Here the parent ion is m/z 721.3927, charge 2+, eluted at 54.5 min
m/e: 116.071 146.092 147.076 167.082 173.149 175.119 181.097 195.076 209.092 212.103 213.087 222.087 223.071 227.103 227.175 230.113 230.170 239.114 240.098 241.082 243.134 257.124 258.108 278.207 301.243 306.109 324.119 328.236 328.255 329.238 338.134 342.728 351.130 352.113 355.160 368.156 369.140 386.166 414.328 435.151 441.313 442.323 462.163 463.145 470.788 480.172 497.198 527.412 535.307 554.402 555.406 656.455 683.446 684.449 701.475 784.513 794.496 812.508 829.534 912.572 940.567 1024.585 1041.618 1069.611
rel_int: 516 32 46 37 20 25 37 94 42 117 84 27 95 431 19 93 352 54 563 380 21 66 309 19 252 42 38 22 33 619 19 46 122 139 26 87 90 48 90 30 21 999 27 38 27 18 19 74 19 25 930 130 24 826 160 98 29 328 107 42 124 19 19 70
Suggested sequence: (tmt)-VLLEQQEQEP - 99%
Calculated monoisotopic mass: 1440.7663 Da; Mass error: +3.1 ppm; Explained intensity: 77%; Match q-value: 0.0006
Ion assignments: 116.071 [y1+], 329.238 [b1+], 442.323 [b2+], 555.406 [b3+], 684.449 [b4+], 812.508 [b5+], 940.567 [b6+], 1069.611 [b7+], 227.103 [y2-H2O+], 355.160 [y3-H2O+], 794.496 [b5-H2O+], 301.243 [a1+], 414.328 [a2+], 527.412 [a3+], 656.455 [a4+], 784.513 [a5+], 912.572 [a6+], 1041.618 [a7+], 227.175 [internal LL], 230.113 [internal EQ-CO], 240.098 [internal EQ-H2O], 243.134 [internal LE], 257.124 [internal QQ], 258.108 [internal EQ], 368.156 [internal EQQ-H2O], 386.166 [internal EQQ], 230.170 [cleaved tag]

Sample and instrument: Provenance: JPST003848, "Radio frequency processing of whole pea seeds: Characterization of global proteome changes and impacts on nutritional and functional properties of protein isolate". Source species: Lathyrus oleraceus subsp. oleraceus. Experimental condition: material: seed protein isolate. Proteolytic enzyme: trypsin. Acquisition details: instrument Q Exactive, fragmentation HCD.